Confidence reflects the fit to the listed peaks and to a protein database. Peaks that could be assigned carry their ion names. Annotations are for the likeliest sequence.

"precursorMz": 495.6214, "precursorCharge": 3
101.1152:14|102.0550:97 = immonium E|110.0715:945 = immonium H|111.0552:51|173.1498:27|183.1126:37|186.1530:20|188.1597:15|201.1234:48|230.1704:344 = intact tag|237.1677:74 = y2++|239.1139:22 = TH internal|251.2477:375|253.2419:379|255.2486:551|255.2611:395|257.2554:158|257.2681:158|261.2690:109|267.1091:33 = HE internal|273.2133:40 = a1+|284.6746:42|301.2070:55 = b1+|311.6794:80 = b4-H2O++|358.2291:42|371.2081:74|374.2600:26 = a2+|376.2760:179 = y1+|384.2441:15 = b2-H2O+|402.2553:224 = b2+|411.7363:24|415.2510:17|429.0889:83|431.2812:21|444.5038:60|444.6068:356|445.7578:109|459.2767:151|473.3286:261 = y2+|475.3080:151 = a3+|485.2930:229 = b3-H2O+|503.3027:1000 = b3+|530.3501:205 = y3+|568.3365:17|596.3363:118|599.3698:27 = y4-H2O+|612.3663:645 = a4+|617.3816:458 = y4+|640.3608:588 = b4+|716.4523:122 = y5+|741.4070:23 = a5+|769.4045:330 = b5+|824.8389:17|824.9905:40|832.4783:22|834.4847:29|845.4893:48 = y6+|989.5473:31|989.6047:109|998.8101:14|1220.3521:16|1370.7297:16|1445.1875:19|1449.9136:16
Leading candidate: (tmt)-ATTHEVSGPK(tmt) [confident, 99%]
Calculated monoisotopic mass: 1483.8400 Da | Precursor error: +1.6 ppm | Matched intensity: 62% | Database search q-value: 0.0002 | Measured neutral mass: 1483.842 Da

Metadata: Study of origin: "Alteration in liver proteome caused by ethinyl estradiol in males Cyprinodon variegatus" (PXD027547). Material from Cyprinodon variegatus was analysed. The sample: run type: fraction series; material: liver; sex: male; TMT mix: 5 ethinyl estradiol 100 ng/L pools and 5 solvent control (DMSO) pools; time: 7 days exposure. The sample was digested using trypsin. Instrument = LTQ Orbitrap Elite.